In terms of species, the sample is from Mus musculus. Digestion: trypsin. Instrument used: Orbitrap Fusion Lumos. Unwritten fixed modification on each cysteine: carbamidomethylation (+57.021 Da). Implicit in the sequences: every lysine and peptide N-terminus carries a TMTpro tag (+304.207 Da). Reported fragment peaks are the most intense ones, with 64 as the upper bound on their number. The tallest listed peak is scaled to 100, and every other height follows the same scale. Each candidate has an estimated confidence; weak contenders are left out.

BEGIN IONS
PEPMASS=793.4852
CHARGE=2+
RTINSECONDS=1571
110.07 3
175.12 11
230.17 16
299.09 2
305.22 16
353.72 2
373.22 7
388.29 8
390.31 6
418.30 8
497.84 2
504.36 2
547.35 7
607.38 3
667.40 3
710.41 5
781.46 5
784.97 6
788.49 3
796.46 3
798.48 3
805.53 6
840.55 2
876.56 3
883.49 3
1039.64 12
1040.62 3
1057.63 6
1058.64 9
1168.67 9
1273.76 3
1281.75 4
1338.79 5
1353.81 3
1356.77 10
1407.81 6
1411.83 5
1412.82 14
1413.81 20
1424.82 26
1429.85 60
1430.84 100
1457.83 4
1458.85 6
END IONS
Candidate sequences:
1. IEYAKPTR [0.99]
Modifications: only the fixed ones
Calculated monoisotopic mass: 1584.9485 Da
Precursor mass error: +4.6 ppm
Cleavages seen: 6 of 7
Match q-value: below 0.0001
Protein: Heterogeneous nuclear ribonucleoprotein L (Hnrnpl, Q8R081)
Ion assignments:
| m/z | ion |
|---|---|
| 175.12 | y1 |
| 305.22 | intact tag |
| 373.22 | y3 |
| 390.31 | a1 |
| 418.30 | b1 |
| 547.35 | b2 |
| 607.38 | b5++ |
| 710.41 | b3 |
| 781.46 | b4 |
| 784.97 | parent-NH3++ |
| 788.49 | y4-NH3 |
| 796.46 | internal EYAK |
| 805.53 | y4 |
| 876.56 | y5 |
| 1039.64 | y6 |
| 1168.67 | y7 |
| 1411.83 | b7 |